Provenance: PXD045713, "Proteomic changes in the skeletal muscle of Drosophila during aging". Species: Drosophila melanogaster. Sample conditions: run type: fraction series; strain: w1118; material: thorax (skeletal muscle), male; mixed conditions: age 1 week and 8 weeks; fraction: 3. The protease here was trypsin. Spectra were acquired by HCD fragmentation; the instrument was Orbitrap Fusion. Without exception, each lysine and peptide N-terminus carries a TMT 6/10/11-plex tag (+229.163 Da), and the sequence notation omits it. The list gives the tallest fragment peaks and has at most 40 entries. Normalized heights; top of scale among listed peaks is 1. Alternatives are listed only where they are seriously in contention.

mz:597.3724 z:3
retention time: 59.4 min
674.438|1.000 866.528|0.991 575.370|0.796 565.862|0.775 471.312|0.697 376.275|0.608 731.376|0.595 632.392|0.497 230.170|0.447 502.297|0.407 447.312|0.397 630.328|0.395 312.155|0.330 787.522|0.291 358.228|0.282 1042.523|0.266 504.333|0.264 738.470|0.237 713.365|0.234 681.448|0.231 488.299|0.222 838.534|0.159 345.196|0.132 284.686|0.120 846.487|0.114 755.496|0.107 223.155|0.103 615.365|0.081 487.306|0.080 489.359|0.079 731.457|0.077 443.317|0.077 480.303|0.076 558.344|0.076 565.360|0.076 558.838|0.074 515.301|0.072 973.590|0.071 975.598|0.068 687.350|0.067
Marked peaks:
ion	m/z
y4	674.438
b6	866.528
y3	575.370
b2	471.312
y1	376.275
intact tag	230.170
b7^2	502.297
y5	787.522
b1	358.228
y2	504.333
b5	738.470
b4	681.448
a6	838.534
y2-NH3	487.306
a2	443.317
y3-NH3	558.344
b8^2	558.838
Plausible peptides:
1. QIPIGQHIVAQK, 99%
Chemical formula: C76[13C]8H142N20[15N]2O20; Source protein: Intermembrane lipid transfer protein Vps13D (Vps13D, Q9VU08); Organism: Drosophila melanogaster; Observed mass: 1789.095 Da